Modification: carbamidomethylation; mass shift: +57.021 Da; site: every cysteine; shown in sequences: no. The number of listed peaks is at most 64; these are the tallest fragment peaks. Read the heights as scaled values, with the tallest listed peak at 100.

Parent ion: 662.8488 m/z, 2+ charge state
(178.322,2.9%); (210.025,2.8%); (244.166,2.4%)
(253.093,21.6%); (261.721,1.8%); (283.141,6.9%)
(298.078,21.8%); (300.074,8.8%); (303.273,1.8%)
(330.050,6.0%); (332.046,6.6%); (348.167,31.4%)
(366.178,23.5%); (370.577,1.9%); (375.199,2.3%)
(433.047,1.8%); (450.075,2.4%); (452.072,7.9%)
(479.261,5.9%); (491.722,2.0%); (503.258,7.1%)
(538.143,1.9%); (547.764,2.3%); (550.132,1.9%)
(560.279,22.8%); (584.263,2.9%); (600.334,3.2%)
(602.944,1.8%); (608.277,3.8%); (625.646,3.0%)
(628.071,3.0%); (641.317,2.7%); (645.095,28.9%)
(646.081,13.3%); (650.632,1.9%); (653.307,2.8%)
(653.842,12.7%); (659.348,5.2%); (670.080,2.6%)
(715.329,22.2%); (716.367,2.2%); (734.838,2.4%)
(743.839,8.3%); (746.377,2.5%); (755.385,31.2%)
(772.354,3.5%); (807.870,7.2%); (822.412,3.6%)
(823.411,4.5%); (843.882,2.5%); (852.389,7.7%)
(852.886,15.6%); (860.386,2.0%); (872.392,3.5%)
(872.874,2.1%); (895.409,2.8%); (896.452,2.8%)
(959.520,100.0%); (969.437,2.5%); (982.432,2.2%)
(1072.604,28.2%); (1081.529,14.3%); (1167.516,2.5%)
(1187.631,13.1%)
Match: HDIPVYINEPK
P(correct): 0.99
Close rivals: none found
PTMs: none
Elemental formula: C61H93N15O18
Matched intensity: 44%
Backbone bonds with an ion: 5 of 10
Organism: Staphylococcus aureus
Order taken from the database: P4-Y6, I7-E9, P10-K11
Explained peaks:
y8 959.520
b3-H2O 348.167
y9 1072.604
b3 366.178
b2 253.093
b9 1081.529
y10 1187.631
parent-H2O 2+ 653.842
y5 600.334
y6-NH3 746.377
y2 244.166
internal-PVYINE 716.367

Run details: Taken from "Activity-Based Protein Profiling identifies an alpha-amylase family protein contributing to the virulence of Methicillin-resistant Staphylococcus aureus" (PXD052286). Sampled organism(s): Staphylococcus aureus. Sample conditions: strain: USA300 JE2; material: cells; medium: tryptic soy agar with 100 mM MgCl2; time: 24 h growth; extract: streptavidin enrichment of probe-labelled proteins. Proteins were cut into peptides with trypsin. The measurements used LTQ Orbitrap as the mass spectrometer and CID for fragmentation.